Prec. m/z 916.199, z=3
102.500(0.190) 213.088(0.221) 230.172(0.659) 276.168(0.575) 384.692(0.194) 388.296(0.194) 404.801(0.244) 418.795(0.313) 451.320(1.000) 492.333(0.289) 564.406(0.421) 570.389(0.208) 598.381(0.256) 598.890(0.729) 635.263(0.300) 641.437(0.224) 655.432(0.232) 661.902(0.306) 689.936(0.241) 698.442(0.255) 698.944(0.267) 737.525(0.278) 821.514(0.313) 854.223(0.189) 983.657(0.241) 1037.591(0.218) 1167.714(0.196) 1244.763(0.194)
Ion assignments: 451.32 = y1+, 598.89 = b6++, 564.41 = y2+, 418.80 = b2++, 821.51 = y4+, 492.33 = b3++, 737.53 = b1+, 698.94 = b8++, 689.94 = b8-H2O++, 983.66 = b3+, 655.43 = b7++, 213.09 = internal PD, 1037.59 = y6+, 570.39 = b5++
Leading candidate: (+304.21)-K(+304.21)VFVGGLSPDTSEEQIK(+304.21) - firm, 99%
PTMs: a TMTpro tag on the N-terminus, a TMTpro tag on K1 and a TMTpro tag on K17
Chemical formula: C105[13C]21H207N23[15N]6O37
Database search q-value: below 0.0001
Source protein: Heterogeneous nuclear ribonucleoprotein D-like (Hnrnpdl, Q9Z130)
Residues: 115-131
Observed mass: 2745.575 Da
Residues whose order the peaks leave open: V4-G5, P9-T11, S12-E13, E14-Q15

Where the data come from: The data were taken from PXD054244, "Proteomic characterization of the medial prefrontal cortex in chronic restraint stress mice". The sample analysed here came from Mus musculus. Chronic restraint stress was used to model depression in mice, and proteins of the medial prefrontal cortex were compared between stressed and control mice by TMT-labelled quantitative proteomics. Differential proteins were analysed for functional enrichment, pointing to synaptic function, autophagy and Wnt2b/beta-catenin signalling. Sample details: material: medial prefrontal cortex. Digestion of the proteins employed trypsin. Tandem mass spectra were obtained on Orbitrap Fusion Lumos.